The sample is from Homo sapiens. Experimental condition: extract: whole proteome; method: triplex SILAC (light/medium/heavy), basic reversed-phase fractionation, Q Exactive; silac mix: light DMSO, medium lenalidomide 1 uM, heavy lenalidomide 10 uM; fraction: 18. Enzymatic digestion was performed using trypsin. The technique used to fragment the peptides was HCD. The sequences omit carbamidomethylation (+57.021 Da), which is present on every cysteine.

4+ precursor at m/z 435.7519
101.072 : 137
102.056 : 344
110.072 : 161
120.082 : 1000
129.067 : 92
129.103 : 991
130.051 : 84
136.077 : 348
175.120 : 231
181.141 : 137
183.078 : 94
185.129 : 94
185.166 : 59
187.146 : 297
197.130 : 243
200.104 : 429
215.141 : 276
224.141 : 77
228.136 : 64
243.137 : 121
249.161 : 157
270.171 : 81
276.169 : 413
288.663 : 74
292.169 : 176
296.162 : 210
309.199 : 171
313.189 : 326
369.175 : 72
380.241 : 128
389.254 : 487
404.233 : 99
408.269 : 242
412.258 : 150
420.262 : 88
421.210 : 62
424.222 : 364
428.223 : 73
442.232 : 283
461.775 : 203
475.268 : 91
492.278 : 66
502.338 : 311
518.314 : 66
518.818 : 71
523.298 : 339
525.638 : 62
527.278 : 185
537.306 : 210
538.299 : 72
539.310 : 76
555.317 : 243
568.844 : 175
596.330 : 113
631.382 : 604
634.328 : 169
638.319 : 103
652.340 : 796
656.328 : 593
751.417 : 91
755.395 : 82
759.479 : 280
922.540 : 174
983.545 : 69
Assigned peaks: {"101.072": "Q immonium", "102.056": "E immonium", "120.082": "F immonium", "136.077": "Y immonium", "175.120": "y1", "276.169": "b2", "380.241": "y6^2", "389.254": "y3", "404.233": "b3", "421.210": "internal YKE", "461.775": "y7^2", "475.268": "b4", "502.338": "y4", "518.314": "y8^2", "518.818": "y8^2+i", "568.844": "y9^2", "631.382": "y5", "759.479": "y6", "922.540": "y7"}
Best hit: FKQAETLYKEILTR 99%
Mass error: +9.6 ppm; Matched intensity: 37%; Bonds covered: 11 of 13; Protein's organism: Homo sapiens; Precursor neutral mass: 1738.978 Da